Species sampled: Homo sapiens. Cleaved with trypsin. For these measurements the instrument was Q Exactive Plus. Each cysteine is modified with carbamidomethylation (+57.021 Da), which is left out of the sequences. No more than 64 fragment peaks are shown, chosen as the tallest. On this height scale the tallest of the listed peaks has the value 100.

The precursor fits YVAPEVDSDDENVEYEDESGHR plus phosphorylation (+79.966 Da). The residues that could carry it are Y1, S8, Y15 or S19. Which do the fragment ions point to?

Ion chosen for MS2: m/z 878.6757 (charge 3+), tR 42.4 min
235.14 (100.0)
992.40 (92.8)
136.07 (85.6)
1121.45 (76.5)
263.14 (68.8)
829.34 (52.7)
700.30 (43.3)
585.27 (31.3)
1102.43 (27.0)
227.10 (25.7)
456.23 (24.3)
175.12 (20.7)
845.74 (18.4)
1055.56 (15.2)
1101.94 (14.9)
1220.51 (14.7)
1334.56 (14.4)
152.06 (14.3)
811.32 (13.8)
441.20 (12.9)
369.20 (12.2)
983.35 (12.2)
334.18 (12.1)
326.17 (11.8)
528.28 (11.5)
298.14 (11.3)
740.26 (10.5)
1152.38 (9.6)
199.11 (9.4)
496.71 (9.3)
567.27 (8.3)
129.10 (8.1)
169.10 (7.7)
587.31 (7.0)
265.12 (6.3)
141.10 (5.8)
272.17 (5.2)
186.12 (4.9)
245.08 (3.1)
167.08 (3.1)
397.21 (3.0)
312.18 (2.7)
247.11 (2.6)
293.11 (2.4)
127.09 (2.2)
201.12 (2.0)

The modification is placed on S8, which gives YVAPEVDS(+79.97)DDENVEYEDESGHR. The site that agrees with b2 at 263.14 and b3 at 334.18 is S8 and not Y1. Checked against y8 2+ at 496.71, y8 at 992.40 and y9 at 1121.45: S8 fits, no fit for Y15. Take y7 at 829.34, y8 at 992.40 and y9 at 1121.45: this evidence fits S8 and not S19.

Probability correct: 99%
Fragment matches: 175.12 [y1], 312.18 [y2], 369.20 [y3], 456.23 [y4], 585.27 [y5], 700.30 [y6], 829.34 [y7], 992.40 [y8], 496.71 [y8 2+], 1121.45 [y9], 1220.51 [y10], 1334.56 [y11], 263.14 [b2], 334.18 [b3], 567.27 [y5-H2O], 1101.94 [y19-H3PO4 2+], 235.14 [a2], 141.10 [int(AP-CO)], 169.10 [int(AP)], 199.11 [int(PE-CO)], 227.10 [int(PE)], 245.08 [int(DE)], 265.12 [int(EY-CO)], 293.11 [int(EY)], 298.14 [int(APE)], 326.17 [int(PEV)], 397.21 [int(VAPE)], 441.20 [int(PEVD)], 136.07 [Y immonium], 1102.43 [y19-H3PO4 2+ isotope]